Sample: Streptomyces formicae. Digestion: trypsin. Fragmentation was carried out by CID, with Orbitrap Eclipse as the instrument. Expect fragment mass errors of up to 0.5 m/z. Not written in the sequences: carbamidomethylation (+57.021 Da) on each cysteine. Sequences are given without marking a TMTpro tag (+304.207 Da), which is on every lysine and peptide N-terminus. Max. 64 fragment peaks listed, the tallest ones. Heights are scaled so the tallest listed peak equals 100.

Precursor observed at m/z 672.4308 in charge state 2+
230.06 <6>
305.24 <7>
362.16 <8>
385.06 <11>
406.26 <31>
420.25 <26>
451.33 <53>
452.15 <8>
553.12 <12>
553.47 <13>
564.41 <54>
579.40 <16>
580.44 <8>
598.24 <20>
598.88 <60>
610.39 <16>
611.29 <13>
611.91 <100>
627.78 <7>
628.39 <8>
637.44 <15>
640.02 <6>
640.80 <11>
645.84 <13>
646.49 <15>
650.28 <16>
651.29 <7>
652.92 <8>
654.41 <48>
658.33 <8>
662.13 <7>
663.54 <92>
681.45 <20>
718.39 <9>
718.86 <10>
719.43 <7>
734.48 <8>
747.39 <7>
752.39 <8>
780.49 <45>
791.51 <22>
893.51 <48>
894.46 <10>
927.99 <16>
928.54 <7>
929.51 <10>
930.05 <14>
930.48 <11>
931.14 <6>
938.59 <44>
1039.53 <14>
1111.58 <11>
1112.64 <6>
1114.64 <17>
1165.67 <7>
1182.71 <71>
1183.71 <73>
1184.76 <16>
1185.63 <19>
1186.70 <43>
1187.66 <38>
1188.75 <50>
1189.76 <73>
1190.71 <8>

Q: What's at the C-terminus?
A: Lysine, K.

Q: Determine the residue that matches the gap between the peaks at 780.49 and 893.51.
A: The gap equals 113.02 and corresponds to leucine or isoleucine (L/I), which has a residue mass of 113.08.

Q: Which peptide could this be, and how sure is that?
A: TFGAVLK (99%)

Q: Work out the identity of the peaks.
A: 451.33 = y1 | 564.41 = y2 | 734.48 = y4 | 791.51 = y5 | 938.59 = y6 | 406.26 = b1 | 553.47 = b2 | 610.39 = b3 | 681.45 = b4 | 780.49 = b5 | 893.51 = b6 | 646.49 = y3-NH3 | 752.39 = a5 | 452.15 = y1 M+1 | 894.46 = b6 M+1